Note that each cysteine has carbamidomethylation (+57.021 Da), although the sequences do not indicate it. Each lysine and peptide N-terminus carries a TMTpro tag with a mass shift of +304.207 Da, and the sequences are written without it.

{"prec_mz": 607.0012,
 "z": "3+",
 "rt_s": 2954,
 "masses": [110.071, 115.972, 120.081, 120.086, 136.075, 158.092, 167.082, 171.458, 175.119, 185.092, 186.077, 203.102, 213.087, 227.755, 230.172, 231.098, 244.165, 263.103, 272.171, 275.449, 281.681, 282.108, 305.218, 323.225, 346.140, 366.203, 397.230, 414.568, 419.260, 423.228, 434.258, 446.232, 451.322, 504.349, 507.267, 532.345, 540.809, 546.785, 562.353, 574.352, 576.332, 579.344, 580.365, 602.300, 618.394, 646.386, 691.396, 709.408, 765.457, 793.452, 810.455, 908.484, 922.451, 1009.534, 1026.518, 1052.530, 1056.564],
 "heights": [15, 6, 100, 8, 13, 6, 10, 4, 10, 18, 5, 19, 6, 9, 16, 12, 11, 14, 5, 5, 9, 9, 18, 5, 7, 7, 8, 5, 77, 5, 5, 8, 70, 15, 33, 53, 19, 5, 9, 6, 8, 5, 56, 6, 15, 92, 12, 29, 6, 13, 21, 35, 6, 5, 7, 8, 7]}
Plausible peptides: {"NLNFDTTEEK": "90%"}
Mods: only the fixed ones
Backbone bonds with an ion: 9 of 9
Order taken from the database: none
Peak annotations: 451.322 y1; 580.365 y2; 709.408 y3; 810.455 y4; 419.260 b1; 532.345 b2; 646.386 b3; 793.452 b4; 908.484 b5; 1009.534 b6; 562.353 y2-18; 281.681 y2-18^2; 691.396 y3-18; 504.349 a2; 618.394 a3; 765.457 a4; 185.092 int(TT-18); 203.102 int(TT); 213.087 int(TE-18); 231.098 int(TE); 263.103 int(FD); 120.081 Imm-F; 305.218 whole tag

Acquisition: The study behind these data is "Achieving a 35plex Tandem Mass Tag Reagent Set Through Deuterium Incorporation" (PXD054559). Derived from Homo sapiens. Experimental condition: material: cells. enzyme=trypsin. Fragmentation | HCD.